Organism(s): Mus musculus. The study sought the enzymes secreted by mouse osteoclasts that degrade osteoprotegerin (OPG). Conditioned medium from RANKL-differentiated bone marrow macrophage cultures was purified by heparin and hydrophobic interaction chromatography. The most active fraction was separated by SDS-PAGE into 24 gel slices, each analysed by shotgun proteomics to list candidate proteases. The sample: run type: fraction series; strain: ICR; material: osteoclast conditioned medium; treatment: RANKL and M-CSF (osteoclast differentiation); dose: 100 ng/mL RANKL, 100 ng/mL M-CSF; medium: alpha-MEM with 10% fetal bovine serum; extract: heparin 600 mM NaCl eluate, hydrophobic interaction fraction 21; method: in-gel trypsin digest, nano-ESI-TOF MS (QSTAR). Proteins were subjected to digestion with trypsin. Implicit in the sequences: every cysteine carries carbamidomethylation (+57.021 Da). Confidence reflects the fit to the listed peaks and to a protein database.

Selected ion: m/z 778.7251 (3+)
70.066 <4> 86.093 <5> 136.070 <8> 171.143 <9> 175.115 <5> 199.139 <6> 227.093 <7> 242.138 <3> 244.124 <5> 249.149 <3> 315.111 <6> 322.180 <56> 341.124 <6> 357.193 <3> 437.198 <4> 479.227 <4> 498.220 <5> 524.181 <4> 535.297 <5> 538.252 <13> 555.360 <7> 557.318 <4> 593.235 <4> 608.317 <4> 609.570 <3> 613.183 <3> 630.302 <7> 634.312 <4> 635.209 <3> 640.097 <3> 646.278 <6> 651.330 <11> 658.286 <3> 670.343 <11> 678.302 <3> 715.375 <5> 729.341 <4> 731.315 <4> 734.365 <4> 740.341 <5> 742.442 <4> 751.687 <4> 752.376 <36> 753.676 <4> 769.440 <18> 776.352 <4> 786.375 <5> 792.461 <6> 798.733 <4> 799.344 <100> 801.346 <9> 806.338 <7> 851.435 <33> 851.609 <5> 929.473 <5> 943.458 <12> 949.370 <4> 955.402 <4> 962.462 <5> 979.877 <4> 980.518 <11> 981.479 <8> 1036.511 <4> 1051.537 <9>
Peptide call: VIDKIDVCPENAEVTLTDFR (0.99)
Modified residues: only the fixed ones
Elemental formula: C101H164N26O35S
Interpreted peaks:
70.066 <4>(P immonium) 86.093 <5>(L/I immonium) 136.070 <8>(?) 171.143 <9>(?) 175.115 <5>(y1) 199.139 <6>(?) 227.093 <7>(?) 242.138 <3>(?) 244.124 <5>(?) 249.149 <3>(?) 315.111 <6>(?) 322.180 <56>(y2) 341.124 <6>(?) 357.193 <3>(?) 437.198 <4>(y3) 479.227 <4>(?) 498.220 <5>(?) 524.181 <4>(?) 535.297 <5>(?) 538.252 <13>(y4) 555.360 <7>(?) 557.318 <4>(?) 593.235 <4>(?) 608.317 <4>(?) 609.570 <3>(?) 613.183 <3>(?) 630.302 <7>(?) 634.312 <4>(y5-NH3) 635.209 <3>(?) 640.097 <3>(?) 646.278 <6>(?) 651.330 <11>(y5) 658.286 <3>(?) 670.343 <11>(?) 678.302 <3>(?) 715.375 <5>(?) 729.341 <4>(?) 731.315 <4>(?) 734.365 <4>(y6-H2O) 740.341 <5>(?) 742.442 <4>(?) 751.687 <4>(?) 752.376 <36>(y6) 753.676 <4>(?) 769.440 <18>(?) 776.352 <4>(y13++) 786.375 <5>(?) 792.461 <6>(?) 798.733 <4>(?) 799.344 <100>(?) 801.346 <9>(?) 806.338 <7>(?) 851.435 <33>(y7) 851.609 <5>(?) 929.473 <5>(?) 943.458 <12>(b8) 949.370 <4>(?) 955.402 <4>(?) 962.462 <5>(y8-H2O) 979.877 <4>(?) 980.518 <11>(y8) 981.479 <8>(?) 1036.511 <4>(?) 1051.537 <9>(y9)